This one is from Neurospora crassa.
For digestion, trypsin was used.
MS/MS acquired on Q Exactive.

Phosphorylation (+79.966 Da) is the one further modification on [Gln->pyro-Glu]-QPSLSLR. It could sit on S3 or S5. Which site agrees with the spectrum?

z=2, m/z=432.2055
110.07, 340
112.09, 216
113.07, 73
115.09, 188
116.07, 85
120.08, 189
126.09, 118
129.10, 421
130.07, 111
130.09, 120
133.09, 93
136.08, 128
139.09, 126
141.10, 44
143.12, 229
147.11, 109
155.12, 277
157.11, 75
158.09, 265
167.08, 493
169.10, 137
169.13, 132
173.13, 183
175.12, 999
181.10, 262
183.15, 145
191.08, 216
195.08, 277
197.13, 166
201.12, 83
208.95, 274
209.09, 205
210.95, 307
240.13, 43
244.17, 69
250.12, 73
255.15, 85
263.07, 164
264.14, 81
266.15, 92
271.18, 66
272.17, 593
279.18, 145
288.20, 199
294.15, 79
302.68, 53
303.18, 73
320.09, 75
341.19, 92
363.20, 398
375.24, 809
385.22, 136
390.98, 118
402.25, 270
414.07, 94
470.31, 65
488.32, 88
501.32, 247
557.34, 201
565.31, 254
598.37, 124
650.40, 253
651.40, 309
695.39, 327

The observation of y3 at 375.24 and y4 at 488.32 is consistent with S3 and inconsistent with S5. Modification site S3, peptide [Gln->pyro-Glu]-QPS[Phospho]LSLR.

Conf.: 0.99
Assigned peaks:
175.12  y1
375.24  y3
158.09  y1-NH3
181.10  a2
112.09  Imm-R-NH3
191.08  b2-H2O
209.09  b2
557.34  y5-H3PO4
288.20  y2
279.18  y5-H3PO4++
488.32  y4
157.11  y1-H2O
271.18  y2-NH3
470.31  y4-H2O